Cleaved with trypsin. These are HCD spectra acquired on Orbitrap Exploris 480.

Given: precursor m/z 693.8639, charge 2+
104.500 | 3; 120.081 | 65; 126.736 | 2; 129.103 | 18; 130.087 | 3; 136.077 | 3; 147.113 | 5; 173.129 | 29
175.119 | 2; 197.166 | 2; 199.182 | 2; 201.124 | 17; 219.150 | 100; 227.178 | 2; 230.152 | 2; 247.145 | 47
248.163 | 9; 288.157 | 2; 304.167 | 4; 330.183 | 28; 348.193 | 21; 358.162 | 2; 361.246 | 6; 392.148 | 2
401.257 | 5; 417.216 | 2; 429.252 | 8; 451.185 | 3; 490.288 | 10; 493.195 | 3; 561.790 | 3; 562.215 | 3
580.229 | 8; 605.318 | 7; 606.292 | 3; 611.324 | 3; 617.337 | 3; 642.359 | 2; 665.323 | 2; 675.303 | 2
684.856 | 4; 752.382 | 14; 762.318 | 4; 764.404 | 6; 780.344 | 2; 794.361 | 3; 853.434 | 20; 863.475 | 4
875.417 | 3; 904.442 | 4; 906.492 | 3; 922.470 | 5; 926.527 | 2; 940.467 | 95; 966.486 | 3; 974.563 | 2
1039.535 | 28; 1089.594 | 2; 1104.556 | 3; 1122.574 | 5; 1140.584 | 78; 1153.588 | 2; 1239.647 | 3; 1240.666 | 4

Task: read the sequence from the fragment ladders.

The precursor ion at m/z 693.8639 carries charge 2+, so its neutral mass is 1385.713 Da.

y series from the C-terminal end, starting value H2O + H+ (19.018):
y1 147.113: +128.095 = K
y2 248.163: +101.050 = T
y3 361.246: +113.083 = L/I
y4 490.288: +129.042 = E
y5 605.318: +115.030 = D
y6 752.382: +147.064 = F
y7 853.434: +101.052 = T
y8 940.467: +87.033 = S
y9 1039.535: +99.068 = V
y10 1140.584: +101.049 = T
y11 1239.647: +99.063 = V
From the final y ion to the whole peptide (MH+): 147.07 = F

b series, reading in from the N-terminus, initial value a proton (1.007):
b2 247.145: +246.138 = possibly F + V (order not shown)
b3 348.193: +101.048 = T

Peptide matched to the spectrum: FVTVSTFDEITK, computed mass 1385.708 Da. Telling L from I takes more than these masses.

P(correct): 0.99
Peaks accounted for:
147.11 → y(1)
248.16 → y(2)
361.25 → y(3)
490.29 → y(4)
605.32 → y(5)
752.38 → y(6)
853.43 → y(7)
940.47 → y(8)
1039.54 → y(9)
1140.58 → y(10)
1239.65 → y(11)
247.15 → b(2)
348.19 → b(3)
129.10 → y(1)-H2O
130.09 → y(1)-NH3
230.15 → y(2)-H2O
1122.57 → y(10)-H2O
561.79 → y(10)-H2O 2+
611.32 → y(11)-H2O 2+
330.18 → b(3)-H2O
429.25 → b(4)-H2O
617.34 → b(6)-H2O
764.40 → b(7)-H2O
219.15 → a(2)
684.86 → p-H2O 2+
173.13 → int. VT-CO
201.12 → int. VT
288.16 → int. TVS
358.16 → int. DEI
392.15 → int. FDE
451.19 → int. STFD
493.20 → int. TFDE
120.08 → Imm-F